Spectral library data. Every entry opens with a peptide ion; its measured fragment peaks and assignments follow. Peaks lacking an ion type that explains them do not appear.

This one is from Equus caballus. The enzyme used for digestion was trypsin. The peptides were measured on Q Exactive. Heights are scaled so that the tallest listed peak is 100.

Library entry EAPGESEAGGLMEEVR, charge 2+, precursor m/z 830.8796
155.0816 76 internal-PG
158.0925 7 y1-NH3
173.0923 17 a2
175.1191 40 y1
183.0768 3 b2-H2O
187.0715 9 internal-GE
199.0718 8 internal-ES-H2O
201.0876 9 b2
217.0822 16 internal-ES
256.0933 4 internal-GES-H2O
257.1615 4 y2-NH3
274.1035 6 internal-GES
274.1874 47 y2
280.1295 6 b3-H2O
284.1243 100 internal-PGE
288.1196 3 internal-SEA
355.1612 5 b4
371.1566 33 internal-PGES
403.2300 13 y3
500.1988 19 internal-PGESE
532.2709 10 y4
543.2408 4 a6
553.2264 5 b6-H2O
571.2379 12 b6
663.3124 20 y5
776.3980 7 y6
833.4188 23 y7
890.4408 78 y8
961.4785 64 y9
1072.5089 5 y10-H2O
1090.5215 24 y10
1177.5520 54 y11
1306.6000 9 y12
1363.6167 25 y13
1460.6678 15 y14
Confidence in the match: near certain, 99%

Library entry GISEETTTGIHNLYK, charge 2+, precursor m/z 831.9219
130.0867 22 y1-NH3
136.0757 27 Y immonium
143.1180 100 a2
147.1129 20 y1
171.1129 37 b2
189.0869 26 internal-SE-CO
199.0717 14 internal-SE-H2O
217.0822 59 internal-SE
228.1345 6 internal-NL
240.1345 14 b3-H2O
252.1094 17 internal-HN
258.1452 18 b3
259.0926 9 internal-EE
310.1762 30 y2
346.1247 22 internal-SEE
369.1764 6 b4-H2O
537.3047 24 y4
674.3636 33 y5
844.4648 14 y7
945.5153 21 y8
1046.5596 16 y9
1147.6084 23 y10
Confidence in the match: near certain, 99%